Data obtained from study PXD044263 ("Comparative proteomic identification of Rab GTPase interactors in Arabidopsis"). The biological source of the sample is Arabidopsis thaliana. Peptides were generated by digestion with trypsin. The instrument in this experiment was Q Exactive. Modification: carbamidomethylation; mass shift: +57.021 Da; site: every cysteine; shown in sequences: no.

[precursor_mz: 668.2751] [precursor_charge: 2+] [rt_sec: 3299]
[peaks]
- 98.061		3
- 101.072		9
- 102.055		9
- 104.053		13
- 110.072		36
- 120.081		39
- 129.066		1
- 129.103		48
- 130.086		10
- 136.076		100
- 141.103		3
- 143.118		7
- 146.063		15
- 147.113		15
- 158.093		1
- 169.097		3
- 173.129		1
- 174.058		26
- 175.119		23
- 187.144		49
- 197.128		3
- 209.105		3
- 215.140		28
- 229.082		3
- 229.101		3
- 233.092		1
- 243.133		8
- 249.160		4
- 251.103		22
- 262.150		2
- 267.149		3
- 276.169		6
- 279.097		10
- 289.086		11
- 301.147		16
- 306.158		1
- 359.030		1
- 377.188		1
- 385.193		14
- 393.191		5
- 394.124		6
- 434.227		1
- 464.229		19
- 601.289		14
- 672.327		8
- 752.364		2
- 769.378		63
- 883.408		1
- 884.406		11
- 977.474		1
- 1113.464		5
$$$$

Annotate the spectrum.
175.119 is y1 +R | 262.150 is y2 +S | 393.191 is y3 +M | 464.229 is y4 +A | 601.289 is y5 +H | 301.147 is y5++ | 672.327 is y6 +A | 769.378 is y7 +P | 385.193 is y7++ | 884.406 is y8 +D | 174.058 is b1 +(ac)-M | 289.086 is b2 +D | 158.093 is y1-NH3 | 146.063 is a1 | 141.103 is internal PA-CO | 169.097 is internal PA | 209.105 is internal AH | 251.103 is internal DY-CO | 279.097 is internal DY | 306.158 is internal PAH | 394.124 is internal DYD | 104.053 is imm(M) | 110.072 is imm(H) | 136.076 is imm(Y)

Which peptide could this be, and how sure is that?
(ac)-MDYDPAHAMSR
Confidence: very high, 99%
Other candidates: none

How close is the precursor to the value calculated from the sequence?
The calculated m/z is 668.2765, so the error is -2.0 ppm.

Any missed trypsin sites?
No missed cleavages.